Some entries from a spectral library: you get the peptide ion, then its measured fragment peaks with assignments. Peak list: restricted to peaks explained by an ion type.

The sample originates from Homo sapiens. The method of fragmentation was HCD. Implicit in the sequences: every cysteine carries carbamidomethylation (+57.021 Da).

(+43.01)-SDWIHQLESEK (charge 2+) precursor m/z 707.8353
(159.092 1000) "imm. W"
(870.432 284) "y7"
(147.113 238) "y1"
(130.086 184) "y1-17"
(605.315 181) "y5"
(129.102 178) "y1-18"
(363.188 161) "y3"
(432.151 151) "b3"
(404.157 142) "a3"
(733.371 100) "y6"
(258.145 94) "y2-18"
(492.231 84) "y4"
(266.125 84) "internal-HQ"
(508.253 82) "internal-HQLE"
(228.061 81) "b2-18"
(276.156 77) "y2"
(983.514 76) "y8"
(716.347 69) "y6-17"
(379.209 68) "internal-IHQ"
(302.114 65) "internal-DW"
(682.295 65) "b5"
(435.720 59) "y7^2"
(715.365 51) "y6-18"
(274.119 51) "internal-DW-28"
(810.356 44) "b6"
(243.134 43) "internal-LE"
(923.440 41) "b7"
(853.413 37) "y7-17"
(852.420 34) "y7-18"
(251.150 34) "internal-IH"
(545.236 32) "b4"
(474.222 31) "y4-18"
(793.328 30) "b6-17"
(437.232 29) "internal-WIH"
(242.151 29) "internal-QL"
(131.045 29) "b1"
(215.139 28) "internal-LE-28"
(699.325 28) "p-17^2"
Probability: 0.99